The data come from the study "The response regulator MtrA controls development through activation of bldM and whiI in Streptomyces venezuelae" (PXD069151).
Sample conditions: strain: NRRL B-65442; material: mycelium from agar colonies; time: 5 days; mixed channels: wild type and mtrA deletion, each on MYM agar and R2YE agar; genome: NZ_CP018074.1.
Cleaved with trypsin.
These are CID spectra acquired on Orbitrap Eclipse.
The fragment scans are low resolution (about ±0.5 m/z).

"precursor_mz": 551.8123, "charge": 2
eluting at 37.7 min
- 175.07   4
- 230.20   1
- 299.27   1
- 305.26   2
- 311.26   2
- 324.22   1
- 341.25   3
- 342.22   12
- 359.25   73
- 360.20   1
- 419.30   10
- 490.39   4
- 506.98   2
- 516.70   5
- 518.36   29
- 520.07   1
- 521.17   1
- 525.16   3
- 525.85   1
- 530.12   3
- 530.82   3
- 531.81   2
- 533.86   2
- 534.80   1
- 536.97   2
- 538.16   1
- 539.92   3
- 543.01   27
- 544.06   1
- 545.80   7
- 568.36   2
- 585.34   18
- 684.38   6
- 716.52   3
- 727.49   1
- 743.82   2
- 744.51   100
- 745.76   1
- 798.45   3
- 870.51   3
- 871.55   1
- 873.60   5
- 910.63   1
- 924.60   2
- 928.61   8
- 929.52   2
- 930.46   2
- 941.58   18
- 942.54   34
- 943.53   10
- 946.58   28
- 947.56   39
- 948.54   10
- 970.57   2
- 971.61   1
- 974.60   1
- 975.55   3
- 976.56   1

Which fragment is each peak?
y1 (175.07), y3-H2O (341.25), y3-NH3 (342.22), y3 (359.25), y3 M+1 (360.20), b1 (419.30), a2 (490.39), b2 (518.36), precursor-H2O²⁺ (543.01), y5-NH3 (568.36), y5 (585.34), y6 (684.38), a4 (716.52), b4 (744.51), b6 (928.61), b6 M+1 (929.52)

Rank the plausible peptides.
- [TMTpro]-NVPEPSR, probability 0.85

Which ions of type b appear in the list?
b1, b2, b4 and b6.

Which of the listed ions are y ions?
y1, y3, y5 and y6.

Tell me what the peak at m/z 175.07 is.
m/z 175.07: y1, the last residue (R), charge 1+.

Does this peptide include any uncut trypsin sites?
Missed cleavages: none.